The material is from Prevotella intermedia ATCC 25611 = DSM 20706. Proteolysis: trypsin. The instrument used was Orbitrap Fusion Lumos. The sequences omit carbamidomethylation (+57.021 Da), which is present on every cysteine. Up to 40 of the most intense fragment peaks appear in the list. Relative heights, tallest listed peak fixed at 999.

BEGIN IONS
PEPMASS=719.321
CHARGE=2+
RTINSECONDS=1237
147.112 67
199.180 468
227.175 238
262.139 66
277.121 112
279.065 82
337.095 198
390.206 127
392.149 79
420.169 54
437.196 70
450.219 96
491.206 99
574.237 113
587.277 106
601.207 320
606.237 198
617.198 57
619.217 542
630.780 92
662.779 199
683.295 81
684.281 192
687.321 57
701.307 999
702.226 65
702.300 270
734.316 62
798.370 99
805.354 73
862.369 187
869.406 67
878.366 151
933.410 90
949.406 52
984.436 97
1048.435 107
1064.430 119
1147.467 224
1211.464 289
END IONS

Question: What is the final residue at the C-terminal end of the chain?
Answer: That is lysine (K).

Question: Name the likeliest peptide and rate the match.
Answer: ILM(+31.99)DAGAM(+15.99)HSTDK (prob. 90%)

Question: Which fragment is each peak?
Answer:
y1 147.112
y2 262.139
y4 450.219
y5 587.277
y6 734.316
y7 805.354
y8 862.369
y9 933.410
y10 1048.435
y11 1211.464
y11++ 606.237
y12++ 662.779
b2 227.175
b3 390.206
y8-CH4SO 798.370
y9-CH4SO 869.406
y10-CH4SO 984.436
y11-CH4SO 1147.467
y11-CH4SO++ 574.237
y12-CH4SO++ 630.780
a2 199.180
p-CH4SO++ 687.321
internal LM(+31.99)D 392.149

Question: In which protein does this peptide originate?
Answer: ATPase (CTM62_07185, A0A2D3L7F9), residues 36 to 48 (not unique: other genes encoding it, 7).

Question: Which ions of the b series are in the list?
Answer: b2 and b3.

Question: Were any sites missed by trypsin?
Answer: Missed cleavages: none.